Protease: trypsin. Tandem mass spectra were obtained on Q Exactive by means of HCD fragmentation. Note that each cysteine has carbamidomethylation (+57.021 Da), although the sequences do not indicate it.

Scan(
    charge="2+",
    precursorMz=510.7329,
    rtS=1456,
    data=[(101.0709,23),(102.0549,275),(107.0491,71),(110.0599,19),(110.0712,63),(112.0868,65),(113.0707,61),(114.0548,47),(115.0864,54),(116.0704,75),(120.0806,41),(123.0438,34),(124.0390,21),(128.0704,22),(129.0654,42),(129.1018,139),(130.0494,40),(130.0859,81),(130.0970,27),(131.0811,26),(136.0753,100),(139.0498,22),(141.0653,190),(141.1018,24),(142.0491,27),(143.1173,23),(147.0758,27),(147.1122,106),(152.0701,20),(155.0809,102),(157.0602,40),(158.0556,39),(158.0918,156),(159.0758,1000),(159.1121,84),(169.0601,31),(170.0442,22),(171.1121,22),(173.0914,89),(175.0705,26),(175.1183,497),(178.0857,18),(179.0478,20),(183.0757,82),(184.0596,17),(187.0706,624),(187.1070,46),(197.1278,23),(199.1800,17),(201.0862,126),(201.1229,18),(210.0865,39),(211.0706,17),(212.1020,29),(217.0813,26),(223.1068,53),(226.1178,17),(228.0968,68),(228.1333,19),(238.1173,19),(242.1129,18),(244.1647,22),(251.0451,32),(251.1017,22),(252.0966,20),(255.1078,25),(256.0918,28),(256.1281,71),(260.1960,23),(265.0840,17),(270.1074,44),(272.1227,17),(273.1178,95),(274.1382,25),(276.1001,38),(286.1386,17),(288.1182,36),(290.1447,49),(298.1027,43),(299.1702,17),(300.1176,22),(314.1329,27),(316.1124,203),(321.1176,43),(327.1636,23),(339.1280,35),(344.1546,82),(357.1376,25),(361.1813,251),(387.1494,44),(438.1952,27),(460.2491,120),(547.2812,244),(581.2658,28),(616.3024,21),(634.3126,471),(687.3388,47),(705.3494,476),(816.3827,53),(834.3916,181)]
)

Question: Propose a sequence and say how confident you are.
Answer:
#1 DAEASSVADR - 0.99

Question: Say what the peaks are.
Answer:
  175.1183 y1
  290.1447 y2
  361.1813 y3
  460.2491 y4
  547.2812 y5
  634.3126 y6
  705.3494 y7
  834.3916 y8
  187.0706 b2
  316.1124 b3
  387.1494 b4
  158.0918 y1-NH3
  273.1178 y2-NH3
  344.1546 y3-NH3
  616.3024 y6-H2O
  687.3388 y7-H2O
  816.3827 y8-H2O
  169.0601 b2-H2O
  298.1027 b3-H2O
  159.0758 a2
  288.1182 a3
  143.1173 int VA-CO
  147.0758 int SS-CO
  157.0602 int SS-H2O
  159.1121 int SV-CO
  171.1121 int VA
  173.0914 int AE-CO
  175.0705 int SS
  183.0757 int AE-H2O
  187.1070 int SV
  201.0862 int AE
  256.1281 int SSV-H2O
  272.1227 int AEA
  274.1382 int SSV
  286.1386 int VAD
  102.0549 E immonium
  112.0868 R-NH3 immonium

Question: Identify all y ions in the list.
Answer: y1, y2, y3, y4, y5, y6, y7 and y8.